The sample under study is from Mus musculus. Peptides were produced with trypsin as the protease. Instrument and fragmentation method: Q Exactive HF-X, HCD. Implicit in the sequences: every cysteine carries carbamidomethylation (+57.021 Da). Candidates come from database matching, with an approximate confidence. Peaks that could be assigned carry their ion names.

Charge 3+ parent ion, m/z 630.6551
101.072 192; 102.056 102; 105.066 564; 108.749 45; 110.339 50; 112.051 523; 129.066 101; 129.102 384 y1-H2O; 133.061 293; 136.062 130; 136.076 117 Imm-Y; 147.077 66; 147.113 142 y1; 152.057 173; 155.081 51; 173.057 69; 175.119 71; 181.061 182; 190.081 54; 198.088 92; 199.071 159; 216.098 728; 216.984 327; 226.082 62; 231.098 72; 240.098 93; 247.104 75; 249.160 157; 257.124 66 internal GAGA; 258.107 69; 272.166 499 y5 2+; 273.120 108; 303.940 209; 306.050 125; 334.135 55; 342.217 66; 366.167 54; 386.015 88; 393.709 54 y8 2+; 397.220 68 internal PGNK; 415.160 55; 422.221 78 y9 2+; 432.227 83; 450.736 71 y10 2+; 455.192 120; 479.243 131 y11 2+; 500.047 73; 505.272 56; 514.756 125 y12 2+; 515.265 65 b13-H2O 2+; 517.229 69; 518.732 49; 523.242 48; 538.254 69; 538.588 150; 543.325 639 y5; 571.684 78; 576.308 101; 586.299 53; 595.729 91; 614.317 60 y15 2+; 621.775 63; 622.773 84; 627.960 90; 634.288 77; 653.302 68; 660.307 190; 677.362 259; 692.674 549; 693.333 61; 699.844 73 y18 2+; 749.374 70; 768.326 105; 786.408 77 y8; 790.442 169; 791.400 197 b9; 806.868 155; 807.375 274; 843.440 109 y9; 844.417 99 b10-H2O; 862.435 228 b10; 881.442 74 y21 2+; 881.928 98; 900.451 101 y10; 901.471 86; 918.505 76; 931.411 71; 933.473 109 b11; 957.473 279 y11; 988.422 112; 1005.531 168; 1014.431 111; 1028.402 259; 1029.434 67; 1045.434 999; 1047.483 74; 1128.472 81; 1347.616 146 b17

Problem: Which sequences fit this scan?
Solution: KSYLGGGAGAAGGGGADPGNKK, probability 99%

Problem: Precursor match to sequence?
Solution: m/z (calc) = 630.6537; error = +2.3 ppm.

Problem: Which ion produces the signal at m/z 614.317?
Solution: Peak at m/z 614.317, assigned y15 2+: the last 15 residues (AGAAGGGGADPGNKK), charge 2+.

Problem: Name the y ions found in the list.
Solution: y1, y5, y8, y9, y10, y11, y12, y15, y18 and y21.

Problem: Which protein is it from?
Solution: Transcriptional repressor protein YY1 (Yy1, Q00899), residues 183 to 204.